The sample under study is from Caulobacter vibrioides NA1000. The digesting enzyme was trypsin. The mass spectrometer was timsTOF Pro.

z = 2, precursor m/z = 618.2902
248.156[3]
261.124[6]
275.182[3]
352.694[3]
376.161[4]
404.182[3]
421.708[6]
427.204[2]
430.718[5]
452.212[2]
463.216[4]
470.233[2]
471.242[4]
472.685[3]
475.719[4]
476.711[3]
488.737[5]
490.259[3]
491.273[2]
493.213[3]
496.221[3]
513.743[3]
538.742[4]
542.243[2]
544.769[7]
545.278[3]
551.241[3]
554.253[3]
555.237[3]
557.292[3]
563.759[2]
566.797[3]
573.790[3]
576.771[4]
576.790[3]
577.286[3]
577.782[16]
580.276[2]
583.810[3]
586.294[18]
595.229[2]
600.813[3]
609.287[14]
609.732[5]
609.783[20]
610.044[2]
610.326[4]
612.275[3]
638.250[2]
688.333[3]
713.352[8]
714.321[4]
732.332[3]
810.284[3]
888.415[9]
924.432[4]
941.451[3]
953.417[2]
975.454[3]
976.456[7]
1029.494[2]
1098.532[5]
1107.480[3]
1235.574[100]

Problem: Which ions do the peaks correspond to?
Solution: 261.124: b2; 421.708: y7-18^2; 430.718: y7^2; 470.233: y4; 476.711: b8^2; 544.769: y9^2; 609.287: prec-18^2; 609.783: prec-17^2; 638.250: b5; 713.352: y6; 975.454: y8; 1235.574: prec

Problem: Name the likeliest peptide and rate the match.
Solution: M[+15.9949]LDFDKGEHK
Certainty: 99%

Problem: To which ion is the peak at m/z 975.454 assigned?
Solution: m/z 975.454 is y8: the last 8 residues (DFDKGEHK), charge 1+.

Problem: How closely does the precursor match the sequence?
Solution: m/z calculated: 618.2899. Resulting error: +0.5 ppm.

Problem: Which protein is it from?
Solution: Glutathione S-transferase (CCNA_01602, A0A0H3C8D0), residues 31 to 40.

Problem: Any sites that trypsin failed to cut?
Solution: The number of missed sites is 1: after K6.